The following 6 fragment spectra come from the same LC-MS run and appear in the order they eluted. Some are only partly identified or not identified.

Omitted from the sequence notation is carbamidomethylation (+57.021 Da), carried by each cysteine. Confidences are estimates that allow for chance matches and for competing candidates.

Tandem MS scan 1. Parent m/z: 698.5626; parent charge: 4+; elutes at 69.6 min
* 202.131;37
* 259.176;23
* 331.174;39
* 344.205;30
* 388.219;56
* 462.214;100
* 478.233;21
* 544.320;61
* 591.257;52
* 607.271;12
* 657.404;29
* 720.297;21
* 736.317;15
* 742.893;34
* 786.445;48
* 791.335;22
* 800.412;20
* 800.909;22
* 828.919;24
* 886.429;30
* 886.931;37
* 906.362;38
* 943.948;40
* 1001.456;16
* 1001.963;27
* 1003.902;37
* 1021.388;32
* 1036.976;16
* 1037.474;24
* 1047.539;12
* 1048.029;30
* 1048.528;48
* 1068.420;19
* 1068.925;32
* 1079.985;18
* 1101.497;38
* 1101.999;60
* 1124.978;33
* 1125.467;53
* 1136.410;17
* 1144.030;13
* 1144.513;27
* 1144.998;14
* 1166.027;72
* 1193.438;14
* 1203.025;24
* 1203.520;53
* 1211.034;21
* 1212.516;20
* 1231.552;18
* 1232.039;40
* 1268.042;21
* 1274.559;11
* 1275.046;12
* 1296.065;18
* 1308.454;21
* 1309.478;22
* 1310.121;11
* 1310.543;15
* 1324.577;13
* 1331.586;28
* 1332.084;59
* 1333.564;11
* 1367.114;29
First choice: QLERLERENAEVDGDDDAEEMEAK 99%
Peaks accounted for:
ion	m/z
z4	462.21
c20++	1166.03
c4	544.32
c19++ isotope	1102.00
c23++ isotope	1332.08
c3	388.22
z21++ isotope	1203.52
z5	591.26
c6	786.45
c16++	943.95
z3	331.17
c19++	1101.50
z8	906.36
c15++ isotope	886.93
z18++	1003.90
z2	202.13
c12++	742.89
z19++ isotope	1068.93
z9	1021.39
c15++	886.43
c5	657.40
c23++	1331.59
c17++ isotope	1001.96
z21++	1203.03
c18++ isotope	1037.47
c14++	828.92
c2	259.18
z12+H	1309.48
z7	791.34
c13++ isotope	800.91
y4	478.23
z6	720.30
z12	1308.45
c13++	800.41
z19++	1068.42
c22++	1296.07
z10	1136.41
c18++	1036.98
c17++	1001.46
y6	736.32
z11	1193.44
y5	607.27

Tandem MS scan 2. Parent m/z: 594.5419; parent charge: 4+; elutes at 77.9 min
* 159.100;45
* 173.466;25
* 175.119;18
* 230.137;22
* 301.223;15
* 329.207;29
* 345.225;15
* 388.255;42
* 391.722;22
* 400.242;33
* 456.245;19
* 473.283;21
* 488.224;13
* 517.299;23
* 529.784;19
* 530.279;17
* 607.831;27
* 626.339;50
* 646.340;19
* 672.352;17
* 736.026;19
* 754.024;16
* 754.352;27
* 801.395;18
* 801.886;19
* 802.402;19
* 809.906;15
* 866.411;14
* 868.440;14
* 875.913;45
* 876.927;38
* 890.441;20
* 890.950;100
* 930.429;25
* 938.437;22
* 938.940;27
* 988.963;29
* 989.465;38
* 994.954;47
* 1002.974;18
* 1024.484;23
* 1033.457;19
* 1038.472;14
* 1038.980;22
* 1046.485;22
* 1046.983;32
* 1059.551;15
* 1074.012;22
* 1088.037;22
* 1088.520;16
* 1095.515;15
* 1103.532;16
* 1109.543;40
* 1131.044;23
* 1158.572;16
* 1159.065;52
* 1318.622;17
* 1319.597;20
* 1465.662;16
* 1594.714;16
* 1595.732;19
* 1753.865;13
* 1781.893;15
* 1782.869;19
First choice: VALSEEEEEERFEREPAVAR 99%
Peaks accounted for:
ion	m/z
z6	626.34
z16++	994.95
z1	159.10
c14++	875.91
c4	388.26
c19++	1109.54
c16++ isotope	989.47
z4	400.24
z3	329.21
c16++	988.96
z10++	607.83
z19+++ isotope	754.35
z15++	930.43
c17++	1024.48
c5	517.30
c18++	1074.01
z2	230.14
z17++ isotope	1038.98
z7++	391.72
c9	1033.46
z9++	529.78
z8++	456.25
c6	646.34
y1	175.12
z13++	801.40
c11	1318.62
z11++	672.35
z19+++	754.02
c13	1594.71
c12	1465.66
c3	301.22
y3	345.23
z9+H	1059.55
z17++	1038.47

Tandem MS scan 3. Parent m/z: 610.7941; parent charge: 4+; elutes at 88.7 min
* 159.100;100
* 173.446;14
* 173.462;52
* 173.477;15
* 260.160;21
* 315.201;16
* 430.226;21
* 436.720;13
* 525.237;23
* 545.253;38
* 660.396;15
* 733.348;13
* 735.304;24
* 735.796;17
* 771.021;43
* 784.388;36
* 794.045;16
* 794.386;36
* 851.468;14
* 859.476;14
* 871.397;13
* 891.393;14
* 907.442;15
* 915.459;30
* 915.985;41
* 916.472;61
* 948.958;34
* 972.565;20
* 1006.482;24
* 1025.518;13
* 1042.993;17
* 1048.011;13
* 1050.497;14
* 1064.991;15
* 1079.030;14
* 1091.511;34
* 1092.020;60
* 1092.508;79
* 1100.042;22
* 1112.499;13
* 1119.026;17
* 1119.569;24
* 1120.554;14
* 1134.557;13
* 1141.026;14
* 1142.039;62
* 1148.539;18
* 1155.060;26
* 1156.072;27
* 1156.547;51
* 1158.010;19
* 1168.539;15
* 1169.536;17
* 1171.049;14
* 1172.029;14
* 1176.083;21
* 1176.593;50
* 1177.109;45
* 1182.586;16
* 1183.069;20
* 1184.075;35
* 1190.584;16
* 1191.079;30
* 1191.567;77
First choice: LESIISGAALM[Oxidation]ADSSCTRDDRR 99%
Peaks accounted for:
ion	m/z
z1	159.10
c21++	1142.04
z20++ isotope	1092.02
z21+++	771.02
z4	545.25
z20++	1091.51
c18++	948.96
c19++	1006.48
z12++	735.30
z8++	525.24
c2	260.16
z3	430.23
c10	972.57
z2	315.20
c6	660.40
c9	859.48
z16++	891.39

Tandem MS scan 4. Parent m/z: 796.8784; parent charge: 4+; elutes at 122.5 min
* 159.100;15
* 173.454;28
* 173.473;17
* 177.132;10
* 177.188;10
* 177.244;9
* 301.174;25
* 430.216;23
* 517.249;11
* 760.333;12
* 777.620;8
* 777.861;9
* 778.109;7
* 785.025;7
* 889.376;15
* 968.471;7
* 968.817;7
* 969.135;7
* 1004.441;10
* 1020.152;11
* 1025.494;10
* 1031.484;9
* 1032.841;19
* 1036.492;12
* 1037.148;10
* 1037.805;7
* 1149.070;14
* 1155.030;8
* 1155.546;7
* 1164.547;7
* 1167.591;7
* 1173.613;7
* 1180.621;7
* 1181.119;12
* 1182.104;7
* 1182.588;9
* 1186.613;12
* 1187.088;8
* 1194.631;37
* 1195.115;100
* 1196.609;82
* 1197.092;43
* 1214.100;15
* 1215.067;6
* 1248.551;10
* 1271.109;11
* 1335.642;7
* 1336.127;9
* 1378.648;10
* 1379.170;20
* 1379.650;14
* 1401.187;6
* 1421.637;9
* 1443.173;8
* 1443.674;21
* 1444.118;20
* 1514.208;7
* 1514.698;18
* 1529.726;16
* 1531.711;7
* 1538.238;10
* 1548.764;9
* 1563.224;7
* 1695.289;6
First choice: [Gln->pyro-Glu]-QHKPSIIFIDEVDSLCGSRNENESEAAR 60% / another sequence or form 40%
Peaks accounted for:
ion	m/z
z3	301.17
z4	430.22
c25++ isotope	1443.67
c27++ isotope	1514.70
z1	159.10
z8	889.38
c20++	1149.07
z7	760.33
z5	517.25
c24++	1378.65
c25++	1443.17
c27++	1514.21

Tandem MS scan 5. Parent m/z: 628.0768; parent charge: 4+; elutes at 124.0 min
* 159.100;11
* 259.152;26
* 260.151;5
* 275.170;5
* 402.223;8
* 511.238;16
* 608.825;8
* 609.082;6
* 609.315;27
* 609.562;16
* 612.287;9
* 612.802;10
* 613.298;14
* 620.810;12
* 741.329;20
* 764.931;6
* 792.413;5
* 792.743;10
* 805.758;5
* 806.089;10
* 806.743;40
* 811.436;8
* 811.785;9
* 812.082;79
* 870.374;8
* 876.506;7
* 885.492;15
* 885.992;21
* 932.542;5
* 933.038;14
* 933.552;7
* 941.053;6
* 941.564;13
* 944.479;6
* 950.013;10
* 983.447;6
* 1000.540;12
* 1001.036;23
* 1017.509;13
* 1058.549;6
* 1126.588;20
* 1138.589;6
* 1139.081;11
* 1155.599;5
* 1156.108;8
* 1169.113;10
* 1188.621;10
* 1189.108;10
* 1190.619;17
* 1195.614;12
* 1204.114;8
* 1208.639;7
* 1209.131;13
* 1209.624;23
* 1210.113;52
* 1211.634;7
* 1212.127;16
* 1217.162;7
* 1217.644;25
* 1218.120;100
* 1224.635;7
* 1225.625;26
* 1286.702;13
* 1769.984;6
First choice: AQVEQELTTLRLQLEETDHQK 99%
Peaks accounted for:
ion	m/z
z2	259.15
c17++ isotope	1001.04
c15++ isotope	885.99
c19++	1126.59
z6	741.33
c20++	1190.62
z20++ isotope	1212.13
z4	511.24
c15++	885.49
z5+H	613.30
c11	1286.70
c9	1017.51
c17++	1000.54
z10++	612.80
c16++	950.01
z5	612.29
z7	870.37
z20++	1211.63
c15	1769.98
z8	983.45
y2	275.17

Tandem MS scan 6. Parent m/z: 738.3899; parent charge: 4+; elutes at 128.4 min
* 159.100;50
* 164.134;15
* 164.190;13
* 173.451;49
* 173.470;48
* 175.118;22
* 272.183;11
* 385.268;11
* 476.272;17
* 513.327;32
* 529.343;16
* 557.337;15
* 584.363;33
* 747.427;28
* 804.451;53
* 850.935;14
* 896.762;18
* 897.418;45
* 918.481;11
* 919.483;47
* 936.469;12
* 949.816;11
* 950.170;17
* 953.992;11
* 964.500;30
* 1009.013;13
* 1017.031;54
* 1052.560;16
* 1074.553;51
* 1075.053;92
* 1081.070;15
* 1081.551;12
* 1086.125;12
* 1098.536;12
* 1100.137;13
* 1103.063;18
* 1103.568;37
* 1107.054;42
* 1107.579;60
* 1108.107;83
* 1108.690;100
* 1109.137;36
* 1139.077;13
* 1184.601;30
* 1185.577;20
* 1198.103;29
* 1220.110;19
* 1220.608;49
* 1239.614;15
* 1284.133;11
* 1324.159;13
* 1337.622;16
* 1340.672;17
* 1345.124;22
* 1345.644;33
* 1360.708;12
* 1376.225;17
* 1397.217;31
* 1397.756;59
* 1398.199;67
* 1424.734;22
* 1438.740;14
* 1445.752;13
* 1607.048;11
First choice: SQFTITPGSEQIRATIERDGYAQILR 90%
Peaks accounted for:
ion	m/z
c19++ isotope	1075.05
c18++	1017.03
z7	804.45
c19++	1074.55
z1	159.10
c22++ isotope	1220.61
z8	919.48
c20++ isotope	1103.57
z5	584.36
z4	513.33
c25++	1397.22
c21++	1184.60
z6	747.43
y1	175.12
c22++	1220.11
c20++	1103.06
c24++	1340.67
y4	529.34
c9	936.47
z3	385.27
z2	272.18
c23++	1284.13
z25+++	949.82

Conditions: Derived from Mus musculus. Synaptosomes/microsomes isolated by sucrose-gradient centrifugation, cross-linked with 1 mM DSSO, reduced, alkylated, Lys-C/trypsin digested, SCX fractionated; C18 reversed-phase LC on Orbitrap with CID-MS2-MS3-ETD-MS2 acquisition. The sample: run type: fraction series; strain: C57BL/6; material: hippocampus; extract: synaptosome fraction; treatment: DSSO cross-linking; fraction: SCX fraction 17. The protein sample was treated with trypsin for digestion. Data were collected with ETD fragmentation on LTQ Orbitrap Elite.